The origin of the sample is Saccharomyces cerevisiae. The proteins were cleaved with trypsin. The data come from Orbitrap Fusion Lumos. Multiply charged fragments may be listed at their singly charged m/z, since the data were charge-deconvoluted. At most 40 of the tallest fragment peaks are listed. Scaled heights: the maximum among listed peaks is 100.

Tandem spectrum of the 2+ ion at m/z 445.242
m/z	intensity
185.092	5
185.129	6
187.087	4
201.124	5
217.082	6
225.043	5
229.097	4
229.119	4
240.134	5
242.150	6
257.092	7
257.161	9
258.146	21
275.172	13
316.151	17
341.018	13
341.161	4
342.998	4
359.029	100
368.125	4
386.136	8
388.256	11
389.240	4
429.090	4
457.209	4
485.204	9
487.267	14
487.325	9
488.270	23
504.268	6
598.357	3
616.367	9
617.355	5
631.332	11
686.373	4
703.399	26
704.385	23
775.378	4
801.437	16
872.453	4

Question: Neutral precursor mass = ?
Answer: (m/z − 1.00728) × 2 = 888.469 Da.

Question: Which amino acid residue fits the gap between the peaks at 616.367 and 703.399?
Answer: A residue mass of 87.032, that of serine (S), matches the observed gap of 87.032.

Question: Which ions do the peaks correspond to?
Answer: y2-18 (257.161); y2-17 (258.146); y2 (275.172); int SEV (316.151); y3 (388.256); y4 (487.325); y5-18 (598.357); y5 (616.367); y6-17 (686.373); y6 (703.399)

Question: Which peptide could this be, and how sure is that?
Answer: WSEVIQK
Probability correct: 99%

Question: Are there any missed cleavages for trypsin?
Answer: Count: 0.

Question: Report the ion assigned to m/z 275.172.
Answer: The m/z 275.172 peak is y2, meaning the last 2 residues (QK), charge 1+.

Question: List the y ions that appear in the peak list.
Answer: y2, y3, y4, y5 and y6.